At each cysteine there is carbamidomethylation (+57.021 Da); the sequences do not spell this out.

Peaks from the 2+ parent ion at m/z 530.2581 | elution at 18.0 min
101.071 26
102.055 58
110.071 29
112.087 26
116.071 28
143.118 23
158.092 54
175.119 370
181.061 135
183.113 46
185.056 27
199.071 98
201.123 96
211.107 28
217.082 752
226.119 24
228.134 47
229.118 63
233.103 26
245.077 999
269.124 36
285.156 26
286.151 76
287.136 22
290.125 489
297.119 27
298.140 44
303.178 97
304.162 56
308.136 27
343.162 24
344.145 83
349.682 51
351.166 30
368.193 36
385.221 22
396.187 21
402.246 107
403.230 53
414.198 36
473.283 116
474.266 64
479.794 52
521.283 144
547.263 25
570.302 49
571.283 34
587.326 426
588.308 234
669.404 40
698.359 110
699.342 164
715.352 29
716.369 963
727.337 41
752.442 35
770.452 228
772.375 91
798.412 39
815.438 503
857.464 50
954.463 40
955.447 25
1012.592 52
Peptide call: DEVQN(+0.98)AVQR
Match probability: 0.55
Alternatives: DEVQNAVQ(+0.98)R (prob. 0.35); DEVQ(+0.98)NAVQR (prob. 0.10)
The site of the modification is ambiguous.
Precursor neutral mass: 1058.502 Da
What each peak is (top candidate): 101.071 is imm Q | 102.055 is imm E | 112.087 is imm R-NH3 | 158.092 is y1-NH3 | 175.119 is y1 | 201.123 is EV-CO internal | 211.107 is EV-H2O internal | 217.082 is a2 | 228.134 is VQ internal | 229.118 is EV internal | 245.077 is b2 | 286.151 is y2-NH3 | 303.178 is y2 | 343.162 is VQN(+0.98) internal | 344.145 is b3 | 385.221 is y3-NH3 | 402.246 is y3 | 414.198 is VQN(+0.98)A internal | 473.283 is y4 | 571.283 is y5-NH3 | 588.308 is y5 | 699.342 is y6-NH3 | 716.369 is y6 | 798.412 is y7-NH3 | 815.438 is y7

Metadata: Species: Homo sapiens. Recorded for this sample: clinical group: histologically normal; time: adult; material: esophagus; extract: basic reversed-phase peptide fractionation; method: basic reversed-phase fractionation, LTQ Orbitrap Velos; fraction: 18. Digestion enzyme: trypsin. Method used for fragmentation: HCD.